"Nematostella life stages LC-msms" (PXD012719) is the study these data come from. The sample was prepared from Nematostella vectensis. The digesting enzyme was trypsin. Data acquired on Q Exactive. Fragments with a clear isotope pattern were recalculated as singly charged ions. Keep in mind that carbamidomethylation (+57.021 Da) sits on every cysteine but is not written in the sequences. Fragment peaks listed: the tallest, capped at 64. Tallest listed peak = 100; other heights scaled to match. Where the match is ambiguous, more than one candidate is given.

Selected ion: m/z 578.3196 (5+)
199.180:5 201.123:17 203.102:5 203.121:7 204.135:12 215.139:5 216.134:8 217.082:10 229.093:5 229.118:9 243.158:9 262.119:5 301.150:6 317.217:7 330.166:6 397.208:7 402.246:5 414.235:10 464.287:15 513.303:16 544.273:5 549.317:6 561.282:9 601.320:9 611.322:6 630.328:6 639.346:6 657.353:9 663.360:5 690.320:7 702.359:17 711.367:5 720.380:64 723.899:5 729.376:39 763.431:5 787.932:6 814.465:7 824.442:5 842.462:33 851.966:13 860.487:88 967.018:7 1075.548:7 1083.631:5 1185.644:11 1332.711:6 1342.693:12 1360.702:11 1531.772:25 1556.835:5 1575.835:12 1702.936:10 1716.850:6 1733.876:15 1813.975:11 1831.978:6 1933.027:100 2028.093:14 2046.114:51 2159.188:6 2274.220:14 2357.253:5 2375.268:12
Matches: {"GKDLVTDLLTEKELEQSKPALDFLGK": "99%"}
Calculated mass: 2886.5590 Da | Precursor mass error: +0.9 ppm | Bond coverage: 16 of 25 | From protein: K Homology domain-containing protein (NEMVEDRAFT_v1g244532, A7SDL7) | Position in protein: 309-334 | Precursor neutral mass: 2886.562 Da | Order not shown by the fragments: G1-D3, E13-L14, E15-K18, A20-D22, G25-K26
Peak assignments:
y2 204.135
y3 317.217
y4 464.287
y7 763.431
y8 860.487
y12 1332.711
y14++ 787.932
y15 1702.936
y15++ 851.966
y16 1831.978
y17 1933.027
y17++ 967.018
y18 2046.114
y19 2159.188
y20 2274.220
y21 2375.268
b3 301.150
b4 414.235
b5 513.303
b7 729.376
b8 842.462
b11 1185.644
b18 2028.093
y14-H2O 1556.835
y16-H2O 1813.975
y21-H2O 2357.253
b4-NH3 397.208
b7-H2O 711.367
b8-H2O 824.442
a8 814.465
VT internal 201.123
LT internal 215.139
SK internal 216.134
TD internal 217.082
DL internal 229.118
TDL internal 330.166
PALDF internal 544.273